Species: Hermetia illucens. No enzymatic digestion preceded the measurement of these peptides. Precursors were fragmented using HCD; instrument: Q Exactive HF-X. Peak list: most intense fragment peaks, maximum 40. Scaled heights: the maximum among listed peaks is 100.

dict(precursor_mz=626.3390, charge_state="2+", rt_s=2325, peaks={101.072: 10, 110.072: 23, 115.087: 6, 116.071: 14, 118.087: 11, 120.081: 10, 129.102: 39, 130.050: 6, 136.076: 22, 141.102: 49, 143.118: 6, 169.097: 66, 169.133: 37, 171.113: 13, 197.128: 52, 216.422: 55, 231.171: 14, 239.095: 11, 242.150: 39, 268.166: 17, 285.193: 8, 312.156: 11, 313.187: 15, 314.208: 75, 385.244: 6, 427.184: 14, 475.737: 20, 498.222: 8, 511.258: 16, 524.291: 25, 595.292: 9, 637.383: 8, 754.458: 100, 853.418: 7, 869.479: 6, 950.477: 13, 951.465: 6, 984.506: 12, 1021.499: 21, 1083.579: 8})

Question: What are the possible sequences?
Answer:
1) APVDDPRAAQIV (90%)
2) APVDDPRAQAIV (10%)
The order of two neighbouring residues is in doubt.

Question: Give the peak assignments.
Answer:
Imm-Q: 101.072
y1: 118.087
a2: 141.102
b2: 169.097
y2: 231.171
b3: 268.166
internal PVD: 312.156
internal AQI: 313.187
internal PVDD: 427.184
b5: 498.222
b10^2: 511.258
internal PRAAQ: 524.291
internal PRAAQI: 637.383
y7: 754.458
y8: 869.479
y9: 984.506
b10: 1021.499
y10: 1083.579

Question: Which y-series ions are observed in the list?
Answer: y1, y2, y7, y8, y9 and y10.

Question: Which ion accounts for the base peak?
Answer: The ion at m/z 754.458 is y7, corresponding to the last 7 residues (PRAAQIV), charge 1+.